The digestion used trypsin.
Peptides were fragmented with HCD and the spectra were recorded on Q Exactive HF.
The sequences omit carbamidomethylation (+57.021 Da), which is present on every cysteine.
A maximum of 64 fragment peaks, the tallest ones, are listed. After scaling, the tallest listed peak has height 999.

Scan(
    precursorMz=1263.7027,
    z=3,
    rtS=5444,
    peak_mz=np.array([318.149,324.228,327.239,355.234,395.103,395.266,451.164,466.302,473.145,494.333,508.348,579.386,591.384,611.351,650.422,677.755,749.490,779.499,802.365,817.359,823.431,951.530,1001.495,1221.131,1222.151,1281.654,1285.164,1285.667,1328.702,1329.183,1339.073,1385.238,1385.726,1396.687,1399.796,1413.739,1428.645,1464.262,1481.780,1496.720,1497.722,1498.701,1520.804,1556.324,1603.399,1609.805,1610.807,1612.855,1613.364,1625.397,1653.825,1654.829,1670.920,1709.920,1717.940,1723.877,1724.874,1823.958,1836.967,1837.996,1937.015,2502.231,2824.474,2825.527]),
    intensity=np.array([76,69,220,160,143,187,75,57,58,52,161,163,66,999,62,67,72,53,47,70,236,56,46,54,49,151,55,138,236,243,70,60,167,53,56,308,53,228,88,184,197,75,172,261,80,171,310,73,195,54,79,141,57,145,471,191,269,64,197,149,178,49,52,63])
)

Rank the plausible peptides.
ALAVPLLALTGLSQYLEVLVAGDSIAQMKPDPEPLR
Estimated probability: 0.99

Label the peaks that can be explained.
611.351 -> y5; 823.431 -> y7; 951.530 -> y8; 1281.654 -> y11; 1481.780 -> y13; 1653.825 -> y15; 1724.874 -> y16; 1937.015 -> y18; 1221.131 -> y22++; 1285.164 -> y23++; 1385.238 -> y25++; 1413.739 -> y26++; 1464.262 -> y27++; 1520.804 -> y28++; 1556.324 -> y29++; 1612.855 -> y30++; 1717.940 -> y32++; 355.234 -> b4; 749.490 -> b8; 327.239 -> a4; 324.228 -> PLL internal; 395.266 -> PLLA internal; 508.348 -> PLLAL internal; 1285.667 -> y23++ iso1; 1613.364 -> y30++ iso1; 1654.829 -> y15 iso1